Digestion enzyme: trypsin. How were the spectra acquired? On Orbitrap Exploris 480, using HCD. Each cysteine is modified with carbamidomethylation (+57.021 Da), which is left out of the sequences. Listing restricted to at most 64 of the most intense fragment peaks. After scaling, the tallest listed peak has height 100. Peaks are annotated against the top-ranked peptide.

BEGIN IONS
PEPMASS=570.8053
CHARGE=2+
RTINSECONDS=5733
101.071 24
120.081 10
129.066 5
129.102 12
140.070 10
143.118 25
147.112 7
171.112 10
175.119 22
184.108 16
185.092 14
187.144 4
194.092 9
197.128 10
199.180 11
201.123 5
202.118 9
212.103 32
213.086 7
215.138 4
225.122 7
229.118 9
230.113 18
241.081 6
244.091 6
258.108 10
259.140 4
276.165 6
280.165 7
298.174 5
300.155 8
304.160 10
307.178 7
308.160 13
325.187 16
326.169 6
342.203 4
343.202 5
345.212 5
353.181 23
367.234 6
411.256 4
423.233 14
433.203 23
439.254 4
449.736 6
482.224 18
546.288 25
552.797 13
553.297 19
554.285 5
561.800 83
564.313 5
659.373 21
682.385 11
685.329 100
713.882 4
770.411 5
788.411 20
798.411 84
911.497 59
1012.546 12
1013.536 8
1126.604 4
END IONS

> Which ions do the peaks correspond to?
y1 +R = 175.12; y2 +T = 276.17; y3 +F = 423.23; y5 +DF = 685.33; y6 +I = 798.41; y7 +I = 911.50; y8 +T = 1012.55; b2 +QT = 230.11; y2-NH3 = 259.14; b2-H2O = 212.10; b2-NH3 = 213.09; b3-H2O = 325.19; b3-NH3 = 326.17; b4-NH3 = 439.25; b5-H2O = 553.30; b5-NH3 = 554.29; a1 = 101.07; a2 = 202.12; parent-H2O++ = 561.80; internal-TI-CO = 187.14; internal-TI-H2O = 197.13; internal-ID-CO = 201.12; internal-TI = 215.14; internal-ID = 229.12; internal-IID = 342.20; immonium F = 120.08

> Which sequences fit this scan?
{"QTIIDFFTR": "99%"}

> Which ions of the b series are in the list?
b2.